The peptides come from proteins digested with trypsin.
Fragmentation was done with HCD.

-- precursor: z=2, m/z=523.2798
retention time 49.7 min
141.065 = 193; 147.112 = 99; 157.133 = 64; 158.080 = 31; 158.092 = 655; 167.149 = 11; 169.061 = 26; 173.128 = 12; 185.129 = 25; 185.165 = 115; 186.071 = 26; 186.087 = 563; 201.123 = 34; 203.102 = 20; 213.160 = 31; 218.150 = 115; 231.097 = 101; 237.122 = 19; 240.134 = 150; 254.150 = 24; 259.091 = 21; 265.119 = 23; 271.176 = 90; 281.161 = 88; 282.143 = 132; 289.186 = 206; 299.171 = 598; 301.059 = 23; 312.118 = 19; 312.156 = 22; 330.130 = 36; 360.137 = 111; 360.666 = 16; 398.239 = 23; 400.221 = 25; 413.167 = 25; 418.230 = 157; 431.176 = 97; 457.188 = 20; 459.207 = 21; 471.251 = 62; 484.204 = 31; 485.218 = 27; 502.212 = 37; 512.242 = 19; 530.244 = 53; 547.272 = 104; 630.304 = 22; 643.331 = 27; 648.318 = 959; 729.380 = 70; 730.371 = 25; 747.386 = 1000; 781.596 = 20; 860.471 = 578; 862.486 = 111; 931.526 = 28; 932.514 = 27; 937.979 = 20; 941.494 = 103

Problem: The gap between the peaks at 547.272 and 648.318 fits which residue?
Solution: The residue matching the gap of 101.046 is threonine (T), residue mass 101.048.

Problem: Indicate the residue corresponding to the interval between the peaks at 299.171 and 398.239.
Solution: Delta = 99.068; match: valine (V) (residue mass 99.068).

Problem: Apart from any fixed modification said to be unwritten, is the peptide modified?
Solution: No modification to report.

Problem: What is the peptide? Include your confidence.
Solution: NALVTEEAAK (99%)

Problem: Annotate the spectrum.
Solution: y1 at 147.11, y2 at 218.15, y3 at 289.19, y4 at 418.23, y5 at 547.27, y6 at 648.32, y7 at 747.39, y8 at 860.47, b2 at 186.09, b3 at 299.17, b4 at 398.24, y2-17 at 201.12, y4-18 at 400.22, y5-17 at 530.24, y6-18 at 630.30, y7-18 at 729.38, b2-17 at 169.06, b3-18 at 281.16, b3-17 at 282.14, a2 at 158.09, a3 at 271.18, internal AL-28 at 157.13, internal AL at 185.13, internal LV-28 at 185.17, internal TE-28 at 203.10, internal LV at 213.16, internal TE at 231.10, internal EE at 259.09, internal EEA-18 at 312.12, internal EEA at 330.13, internal TEE at 360.14, internal TEEA at 431.18, internal VTEE at 459.21

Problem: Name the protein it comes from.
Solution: histidine kinase (cheA, Q6MQA1, Bdellovibrio bacteriovorus), residues 354 to 363.

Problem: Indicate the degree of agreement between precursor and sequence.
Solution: The error is -0.1 ppm relative to the theoretical m/z of 523.2798.

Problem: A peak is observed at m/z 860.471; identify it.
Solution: The ion y8 gives the peak at m/z 860.471; it corresponds to the last 8 residues (LVTEEAAK), charge 1+.